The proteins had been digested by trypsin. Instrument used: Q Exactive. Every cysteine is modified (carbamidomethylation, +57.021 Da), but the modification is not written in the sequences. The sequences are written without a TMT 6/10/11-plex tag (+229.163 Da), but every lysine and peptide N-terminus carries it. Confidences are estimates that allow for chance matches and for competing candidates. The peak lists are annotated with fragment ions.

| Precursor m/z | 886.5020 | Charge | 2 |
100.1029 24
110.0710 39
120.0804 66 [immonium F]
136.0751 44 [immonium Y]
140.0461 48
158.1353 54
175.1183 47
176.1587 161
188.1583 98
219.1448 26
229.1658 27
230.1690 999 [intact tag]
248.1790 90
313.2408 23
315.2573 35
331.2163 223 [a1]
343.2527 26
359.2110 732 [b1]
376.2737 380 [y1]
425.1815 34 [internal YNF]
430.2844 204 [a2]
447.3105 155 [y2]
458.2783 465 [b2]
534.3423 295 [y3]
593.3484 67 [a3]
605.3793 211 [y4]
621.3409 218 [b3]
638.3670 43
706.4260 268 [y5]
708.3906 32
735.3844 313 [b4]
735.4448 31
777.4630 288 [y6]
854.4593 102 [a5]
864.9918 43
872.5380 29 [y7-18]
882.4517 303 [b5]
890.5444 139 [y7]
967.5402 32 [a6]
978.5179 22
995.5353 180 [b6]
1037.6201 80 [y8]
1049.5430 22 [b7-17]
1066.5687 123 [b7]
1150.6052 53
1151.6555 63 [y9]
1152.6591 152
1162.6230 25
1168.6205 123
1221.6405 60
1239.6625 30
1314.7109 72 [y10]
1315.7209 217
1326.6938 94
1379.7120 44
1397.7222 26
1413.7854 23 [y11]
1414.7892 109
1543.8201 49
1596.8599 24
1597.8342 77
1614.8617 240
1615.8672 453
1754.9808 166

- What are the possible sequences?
  EVYNFLATASAK
Probability: 99%